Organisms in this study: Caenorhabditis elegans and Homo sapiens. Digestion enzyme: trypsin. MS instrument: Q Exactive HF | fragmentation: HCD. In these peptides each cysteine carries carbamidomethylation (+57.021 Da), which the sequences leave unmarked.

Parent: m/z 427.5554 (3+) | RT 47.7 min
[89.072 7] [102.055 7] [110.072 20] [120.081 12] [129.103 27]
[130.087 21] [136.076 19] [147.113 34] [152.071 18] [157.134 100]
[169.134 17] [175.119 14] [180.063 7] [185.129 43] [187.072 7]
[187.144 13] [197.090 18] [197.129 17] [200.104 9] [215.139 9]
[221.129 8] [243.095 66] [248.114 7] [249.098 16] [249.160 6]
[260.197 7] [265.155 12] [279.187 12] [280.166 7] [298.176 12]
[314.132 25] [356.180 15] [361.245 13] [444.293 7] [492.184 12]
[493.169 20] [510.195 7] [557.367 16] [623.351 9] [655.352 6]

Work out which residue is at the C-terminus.
K = lysine.

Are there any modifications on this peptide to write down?
No modification to report.

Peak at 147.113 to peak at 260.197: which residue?
The gap amounts to 113.084; the matching residue is leucine or isoleucine (L/I) at residue mass 113.084.

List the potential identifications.
1) QHEDVDPVTIK (confident, 99%)

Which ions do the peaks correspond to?
Imm-E at 102.055 | Imm-H at 110.072 | y1-H2O at 129.103 | y1-NH3 at 130.087 | y1 at 147.113 | b2-H2O at 248.114 | b2-NH3 at 249.098 | y2 at 260.197 | y5²⁺ at 279.187 | PVT-H2O internal at 280.166 | PVT internal at 298.176 | y3 at 361.245 | b4-H2O at 492.184 | b4-NH3 at 493.169 | b4 at 510.195 | y5 at 557.367

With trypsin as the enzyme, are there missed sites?
None.

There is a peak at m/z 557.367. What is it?
The signal at m/z 557.367 is annotated y5: the last 5 residues (PVTIK), charge 1+.

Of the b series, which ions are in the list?
b4.

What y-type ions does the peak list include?
y1, y2, y3 and y5.